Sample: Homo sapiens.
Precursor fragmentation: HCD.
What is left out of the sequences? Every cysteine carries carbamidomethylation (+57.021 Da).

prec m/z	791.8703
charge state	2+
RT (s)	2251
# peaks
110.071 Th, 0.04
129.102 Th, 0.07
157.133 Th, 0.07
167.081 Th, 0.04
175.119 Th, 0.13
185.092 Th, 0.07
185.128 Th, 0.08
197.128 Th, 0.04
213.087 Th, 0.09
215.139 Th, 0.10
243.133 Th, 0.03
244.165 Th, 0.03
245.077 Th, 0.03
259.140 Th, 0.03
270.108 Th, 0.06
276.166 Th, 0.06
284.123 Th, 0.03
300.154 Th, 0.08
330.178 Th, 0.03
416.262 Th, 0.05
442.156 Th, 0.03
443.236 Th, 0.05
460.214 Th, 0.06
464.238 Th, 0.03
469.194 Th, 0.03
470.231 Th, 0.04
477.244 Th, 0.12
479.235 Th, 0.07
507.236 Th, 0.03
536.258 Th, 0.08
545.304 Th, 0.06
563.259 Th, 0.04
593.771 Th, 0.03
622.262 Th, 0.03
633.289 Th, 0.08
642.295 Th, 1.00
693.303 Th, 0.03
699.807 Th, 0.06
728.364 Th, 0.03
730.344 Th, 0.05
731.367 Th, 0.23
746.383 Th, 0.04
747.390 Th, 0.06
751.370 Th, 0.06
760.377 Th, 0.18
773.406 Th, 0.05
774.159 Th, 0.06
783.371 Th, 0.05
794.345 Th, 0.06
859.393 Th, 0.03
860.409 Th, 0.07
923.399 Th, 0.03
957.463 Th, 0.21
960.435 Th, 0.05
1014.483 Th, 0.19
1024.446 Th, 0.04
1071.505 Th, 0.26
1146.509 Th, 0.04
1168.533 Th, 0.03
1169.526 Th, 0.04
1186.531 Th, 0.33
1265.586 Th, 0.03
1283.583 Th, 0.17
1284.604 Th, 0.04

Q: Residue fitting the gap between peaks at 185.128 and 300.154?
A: That is a gap of 115.026, so it matches aspartate (D) (residue mass 115.027).

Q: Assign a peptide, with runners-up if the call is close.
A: LADPN[+0.9840]GGPEGEEQIR, 0.99

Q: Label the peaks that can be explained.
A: 642.30 (y12++); 1186.53 (y11); 1071.51 (y10); 731.37 (y6); 957.46 (y8); 1014.48 (y9); 1283.58 (y12); 175.12 (y1); 213.09 (internal-DP); 536.26 (y10++); 300.15 (b3); 633.29 (y12-H2O++); 185.13 (b2); 479.24 (y8++); 185.09 (internal-DP-CO); 157.13 (a2); 860.41 (y7); 270.11 (internal-PN[+0.9840]G); 545.30 (y4); 699.81 (y13++); 416.26 (y3); 470.23 (y8-H2O++); 284.12 (internal-ADP); 593.77 (y11++)

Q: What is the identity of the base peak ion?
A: The peak at m/z 642.295 comes from y12++, that is, the last 12 residues (PNGGPEGEEQIR), charge 2+.